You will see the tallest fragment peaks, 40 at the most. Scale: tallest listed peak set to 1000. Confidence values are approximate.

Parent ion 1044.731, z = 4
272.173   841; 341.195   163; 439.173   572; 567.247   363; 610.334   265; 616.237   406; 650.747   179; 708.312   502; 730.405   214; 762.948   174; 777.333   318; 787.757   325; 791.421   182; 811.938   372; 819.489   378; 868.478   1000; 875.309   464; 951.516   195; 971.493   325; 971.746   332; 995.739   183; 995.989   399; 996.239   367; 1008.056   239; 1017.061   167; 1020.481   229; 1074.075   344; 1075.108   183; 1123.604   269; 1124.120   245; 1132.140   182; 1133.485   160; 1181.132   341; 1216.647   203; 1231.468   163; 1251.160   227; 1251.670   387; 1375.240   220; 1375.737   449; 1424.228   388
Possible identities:
1. RLS(ph)LQLPILHHAYLPSIGGVDASC(cam)VS(ph)PC(cam)VS(ph)PTAS(ph)PR, 55%
Fragment ions: 272.173 y2, 341.195 y3-H3PO4, 439.173 y3, 567.247 y10-H3PO4 2+, 610.334 y6-H3PO4, 616.237 y10 2+, 650.747 y11-H3PO4 2+, 708.312 y6, 730.405 b12 2+, 762.948 b13-H3PO4 2+, 777.333 y7-H3PO4, 787.757 b21 3+, 791.421 b6, 811.938 b13 2+, 819.489 b14-H3PO4 2+, 868.478 b14 2+, 875.309 y7, 951.516 b16-H2O 2+, 1008.056 b17-H2O 2+, 1017.061 b17 2+, 1074.075 b19 2+, 1132.140 b21-H3PO4 2+, 1133.485 y10-H3PO4, 1181.132 b21 2+, 1216.647 b22 2+, 1231.468 y10, 1251.160 b23-H2O 2+, 1251.670 b23-H2O 2+ isotope, 1424.228 b26-H3PO4 2+

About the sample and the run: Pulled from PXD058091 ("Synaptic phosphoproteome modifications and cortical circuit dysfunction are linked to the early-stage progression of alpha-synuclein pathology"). The origin of the sample is Mus musculus. Sample conditions: strain: C57; material: sensorimotor cortex homogenate; treatment: alpha-synuclein preformed fibrils; time: 3 months post-injection; extract: phosphopeptide enrichment (PolyMAC). Protein digestion was performed with trypsin. Note that the data were acquired on Orbitrap Fusion Lumos with HCD fragmentation.